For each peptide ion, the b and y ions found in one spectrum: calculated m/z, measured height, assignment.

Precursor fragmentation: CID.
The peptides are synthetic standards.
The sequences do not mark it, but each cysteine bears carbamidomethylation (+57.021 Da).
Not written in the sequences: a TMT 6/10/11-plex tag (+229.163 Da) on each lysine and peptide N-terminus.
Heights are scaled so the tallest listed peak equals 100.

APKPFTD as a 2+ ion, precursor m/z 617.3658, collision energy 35
235.092	2	y2
301.207	51	b1
398.260	1	b2
426.789	2	b4²⁺
467.266	5	y6²⁺
479.214	9	y4
500.323	45	b5²⁺
550.847	68	b6²⁺
755.518	14	b3
836.472	3	y5
933.524	100	y6
999.639	3	b5

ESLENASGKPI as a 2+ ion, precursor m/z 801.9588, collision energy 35
359.213	4	b1
446.245	5	b2
559.329	5	b3
586.413	2	y3
643.434	4	y4
687.885	100	b9²⁺
688.371	15	b4
730.466	9	y5
736.411	5	b10²⁺
873.452	7	b6
915.546	9	y7
960.484	6	b7
1017.505	2	b8
1044.589	6	y8
1157.673	3	y9
1244.705	7	y10
1374.763	2	b9

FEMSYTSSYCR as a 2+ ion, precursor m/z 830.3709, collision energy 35
335.150	3	y2
377.239	31	b1
498.213	6	y3
506.281	92	b2
577.734	4	y9²⁺
585.245	11	y4
637.322	45	b3
672.277	23	y5
724.354	45	b4
773.325	32	y6
887.417	42	b5
936.388	33	y7
988.465	37	b6
1023.420	60	y8
1075.497	21	b7
1154.460	100	y9
1162.529	23	b8
1283.503	62	y10
1325.592	11	b9
1485.623	19	b10

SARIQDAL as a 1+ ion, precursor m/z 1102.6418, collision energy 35
544.340	4	b3
657.424	2	b4
785.483	5	b5
786.447	3	y7
900.510	100	b6
971.547	7	b7

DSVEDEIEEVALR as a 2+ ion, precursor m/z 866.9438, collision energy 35
345.197	19	b1
359.240	3	y3
432.229	13	b2
458.309	19	y4
531.298	14	b3
587.351	25	y5
660.340	27	b4
716.394	8	y6
775.367	100	b5
829.478	26	y7
904.410	46	b6
958.520	75	y8
1017.494	28	b7
1073.547	29	y9
1146.536	26	b8
1202.590	21	y10
1275.579	33	b9
1301.658	11	y11
1374.647	12	b10
1388.690	30	y12
1445.684	14	b11
1558.769	9	b12

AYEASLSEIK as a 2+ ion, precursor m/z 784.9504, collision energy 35
301.207	27	b1
376.276	100	y1
464.271	33	b2
488.797	3	y7²⁺
489.360	88	y2
593.313	91	b3
618.402	27	y3
634.850	2	y9²⁺
664.350	52	b4
705.434	78	y4
751.382	51	b5
818.518	35	y5
864.466	35	b6
905.551	65	y6
951.498	26	b7
976.588	78	y7
1080.541	62	b8
1105.630	40	y8
1193.625	52	b9
1268.694	53	y9

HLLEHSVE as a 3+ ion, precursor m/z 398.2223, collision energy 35
148.060	39	y1
184.118	3	b1²⁺
240.660	7	b2²⁺
247.129	11	y2
297.202	11	b3²⁺
300.635	3	y5²⁺
334.161	55	y3
357.177	4	y6²⁺
361.724	9	b4²⁺
367.229	35	b1
413.719	7	y7²⁺
430.253	65	b5²⁺
471.220	1	y4
473.769	100	b6²⁺
480.313	15	b2
523.303	44	b7²⁺
593.397	3	b3
600.262	10	y5
713.346	7	y6
722.440	7	b4

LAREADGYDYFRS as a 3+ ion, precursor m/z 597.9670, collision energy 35
285.700	3	b3²⁺
286.645	2	y4²⁺
343.254	3	b1
350.221	4	b4²⁺
385.740	3	b5²⁺
409.219	3	y3
414.291	3	b2
443.253	100	b6²⁺
454.201	2	y7²⁺
471.764	4	b7²⁺
547.233	5	y9²⁺
553.296	19	b8²⁺
570.393	28	b3
572.283	45	y4
610.809	70	b9²⁺
611.754	16	y10²⁺
687.310	9	y5
689.805	2	y11²⁺
692.341	20	b10²⁺
699.435	1	b4
725.323	4	y12²⁺
765.875	10	b11²⁺
850.373	3	y6
907.394	34	y7
1022.421	2	y8
1093.458	1	y9
1222.501	1	y10

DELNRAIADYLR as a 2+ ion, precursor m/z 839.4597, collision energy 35
345.197	9	b1
451.266	80	y3
464.756	1	b6²⁺
474.240	7	b2
489.280	3	y8²⁺
556.817	2	b8²⁺
566.293	3	y4
587.324	2	b3
602.844	9	y10²⁺
614.330	19	b9²⁺
637.330	4	y5
667.365	100	y11²⁺
695.862	6	b10²⁺
701.367	4	b4
750.414	4	y6
752.404	20	b11²⁺
821.452	32	y7
857.468	3	b5
928.505	1	b6
977.553	1	y8
1041.589	3	b7
1091.596	2	y9
1112.626	3	b8
1204.680	6	y10
1227.653	88	b9
1333.722	4	y11
1390.716	3	b10
1503.800	9	b11

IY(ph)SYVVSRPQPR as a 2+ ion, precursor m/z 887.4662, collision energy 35
343.254	4	b1
497.283	9	y4
586.284	3	b2
653.384	1	y5
716.343	1	y11²⁺
740.416	6	y6
751.884	3	b10²⁺
800.410	4	b11²⁺
836.379	4	b4
839.485	100	y7
935.448	8	b5
938.553	2	y8
1034.516	7	b6
1101.616	2	y9
1188.648	3	y10
1277.649	5	b8
1431.678	3	y11
1502.761	2	b10